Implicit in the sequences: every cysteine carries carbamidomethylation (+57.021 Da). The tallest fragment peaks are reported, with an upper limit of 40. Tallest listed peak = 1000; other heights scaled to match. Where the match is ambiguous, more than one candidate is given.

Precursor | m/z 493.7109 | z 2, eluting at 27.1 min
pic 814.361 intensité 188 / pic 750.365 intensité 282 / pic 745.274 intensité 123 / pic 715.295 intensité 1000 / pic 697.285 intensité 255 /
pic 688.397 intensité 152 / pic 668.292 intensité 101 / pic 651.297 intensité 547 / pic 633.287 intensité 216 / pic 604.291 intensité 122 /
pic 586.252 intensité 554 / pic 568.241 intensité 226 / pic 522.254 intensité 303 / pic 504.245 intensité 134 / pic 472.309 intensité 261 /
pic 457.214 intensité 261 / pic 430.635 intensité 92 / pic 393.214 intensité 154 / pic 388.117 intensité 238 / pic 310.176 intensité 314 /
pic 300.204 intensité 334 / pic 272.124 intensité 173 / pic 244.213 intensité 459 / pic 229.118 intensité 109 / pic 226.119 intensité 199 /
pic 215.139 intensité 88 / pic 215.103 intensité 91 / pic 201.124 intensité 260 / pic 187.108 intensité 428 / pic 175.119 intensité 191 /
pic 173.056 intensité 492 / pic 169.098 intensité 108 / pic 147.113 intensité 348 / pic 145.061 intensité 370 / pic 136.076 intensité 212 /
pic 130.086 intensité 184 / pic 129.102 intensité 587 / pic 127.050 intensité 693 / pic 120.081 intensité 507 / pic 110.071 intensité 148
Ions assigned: y1-H2O (129.102), y1-NH3 (130.086), imm. Y (136.076), a2 (145.061), y1 (147.113), b2 (173.056), b3 (272.124), y2 (310.176), y3-CH4SO (393.214), y3 (457.214), y4-CH4SO (522.254), y4-H2O (568.241), y4 (586.252), y5-CH4SO (651.297), y5-H2O (697.285), y5 (715.295), y6-CH4SO (750.365), y6 (814.361)
Matches:
1. GDVEEM[+15.9949]YK (confidence 0.99)
Molecular formula: C41H63N9O17S
Monoisotopic mass: 985.4063 Da
Share of listed intensity explained: 56%
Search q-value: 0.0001
Order not fixed by the main ion series: G1-D2

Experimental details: Organism of origin: Entamoeba histolytica HM-1:IMSS. Conditions of this sample: strain: HM-1:IMSS; material: trophozoites; genotype: HA-EhRacM overexpression; treatment: DSP crosslinking; medium: BIS medium; extract: anti-HA co-immunoprecipitation eluate. Digested with trypsin. Which instrument? Orbitrap Fusion Lumos.